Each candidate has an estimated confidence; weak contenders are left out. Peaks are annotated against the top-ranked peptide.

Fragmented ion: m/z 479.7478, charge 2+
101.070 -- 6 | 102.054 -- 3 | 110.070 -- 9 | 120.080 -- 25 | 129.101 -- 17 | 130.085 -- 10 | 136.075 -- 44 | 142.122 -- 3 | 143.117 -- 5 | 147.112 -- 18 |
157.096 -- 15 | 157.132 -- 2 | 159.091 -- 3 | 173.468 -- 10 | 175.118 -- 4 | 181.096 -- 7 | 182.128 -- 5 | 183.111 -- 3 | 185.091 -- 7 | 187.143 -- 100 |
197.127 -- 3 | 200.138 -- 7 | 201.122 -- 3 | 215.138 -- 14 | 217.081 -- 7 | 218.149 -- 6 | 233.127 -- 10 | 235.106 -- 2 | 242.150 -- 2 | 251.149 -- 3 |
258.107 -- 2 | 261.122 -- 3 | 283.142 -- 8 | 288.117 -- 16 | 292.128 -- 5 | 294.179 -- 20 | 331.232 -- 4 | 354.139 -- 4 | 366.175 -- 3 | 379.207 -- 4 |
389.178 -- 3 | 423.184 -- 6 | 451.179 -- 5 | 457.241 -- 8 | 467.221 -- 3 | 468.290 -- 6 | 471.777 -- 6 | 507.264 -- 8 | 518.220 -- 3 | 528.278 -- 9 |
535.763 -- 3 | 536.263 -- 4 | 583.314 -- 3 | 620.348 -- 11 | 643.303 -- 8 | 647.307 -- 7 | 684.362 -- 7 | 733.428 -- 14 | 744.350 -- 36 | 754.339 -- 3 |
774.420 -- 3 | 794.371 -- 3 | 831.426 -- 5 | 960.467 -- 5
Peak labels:
ion	m/z
F immonium	120.080
y1-H2O	129.101
y1-NH3	130.085
Y immonium	136.075
y1	147.112
a2	187.143
b2-H2O	197.127
b2	215.138
int. TD	217.081
int. AY	235.106
int. TDA	288.117
y2	294.179
int. TDAY	451.179
y3	457.241
y4	528.278
y5	643.303
y6	744.350
b7-H2O	794.371
ID: TLTDAYFK
Match probability: 99%
Modified residues: none | Molecular formula: C45H67N9O14 | Calculated mass: 957.4807 Da | Precursor error: +0.3 ppm | Matched intensity: 58% | Cleavages seen: 6 of 7 | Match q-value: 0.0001 | Measured neutral mass: 957.481 Da | Order taken from the database: T1-L2

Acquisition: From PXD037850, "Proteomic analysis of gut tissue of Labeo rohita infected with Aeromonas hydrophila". Sampled organism(s): Labeo rohita. Sample conditions: material: intestine tissue; treatment: vehicle (PBS injection); time: 48 hours post infection. Cleaved with trypsin. Precursors were fragmented using HCD; instrument: Orbitrap Fusion.